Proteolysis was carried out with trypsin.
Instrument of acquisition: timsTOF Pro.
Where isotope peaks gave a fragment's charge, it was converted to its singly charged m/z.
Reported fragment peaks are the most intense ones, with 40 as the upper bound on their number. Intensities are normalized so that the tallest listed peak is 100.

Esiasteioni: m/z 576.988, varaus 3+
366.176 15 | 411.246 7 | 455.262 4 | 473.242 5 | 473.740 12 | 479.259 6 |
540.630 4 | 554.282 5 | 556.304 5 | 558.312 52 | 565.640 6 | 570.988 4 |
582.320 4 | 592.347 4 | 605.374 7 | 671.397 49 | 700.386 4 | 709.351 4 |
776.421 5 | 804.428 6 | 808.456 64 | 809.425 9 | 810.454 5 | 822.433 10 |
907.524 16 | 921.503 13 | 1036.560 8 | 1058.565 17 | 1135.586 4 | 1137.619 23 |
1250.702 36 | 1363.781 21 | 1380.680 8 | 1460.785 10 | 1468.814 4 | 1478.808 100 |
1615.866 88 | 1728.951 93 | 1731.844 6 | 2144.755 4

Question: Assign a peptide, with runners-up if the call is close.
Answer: LHDILTEVHLFVHR
How sure: 99%

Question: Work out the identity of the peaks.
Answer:
- b3, 366.176
- y3, 411.246
- y11^3, 455.262
- b4, 479.259
- y4, 558.312
- precursor-H2O^3, 570.988
- b5, 592.347
- y5, 671.397
- b12-H2O^2, 700.386
- b7-H2O, 804.428
- y6, 808.456
- b7, 822.433
- y7, 907.524
- b8, 921.503
- y8, 1036.560
- b9, 1058.565
- y9, 1137.619
- y10, 1250.702
- y11, 1363.781
- y12-H2O, 1460.785
- y12, 1478.808
- y13, 1615.866
- precursor, 1728.951